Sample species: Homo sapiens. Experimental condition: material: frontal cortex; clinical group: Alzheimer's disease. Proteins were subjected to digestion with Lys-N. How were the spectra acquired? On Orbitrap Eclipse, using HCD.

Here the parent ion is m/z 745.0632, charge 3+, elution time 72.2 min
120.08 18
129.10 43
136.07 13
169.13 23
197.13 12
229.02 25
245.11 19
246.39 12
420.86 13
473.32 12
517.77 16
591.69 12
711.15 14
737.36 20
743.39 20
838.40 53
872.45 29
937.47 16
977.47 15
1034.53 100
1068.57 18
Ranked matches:
* KLATQSNEITIPVTFESRAQ, 90%
Chemical formula: C97H161N27O33
Share of listed intensity explained: 65%
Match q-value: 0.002
Precursor neutral mass: 2232.168 Da
Peptide ends: one end was not made by the enzyme
Order not shown by the fragments: K1-N7, I9-I11, F15-Q20
Identified fragments: 1034.53 y9; 838.40 y7; 872.45 b8; 169.13 int PV-CO; 737.36 y6; 743.39 b7; 1068.57 b10-H2O; 120.08 imm(F); 517.77 y9²⁺; 937.47 y8; 197.13 int PV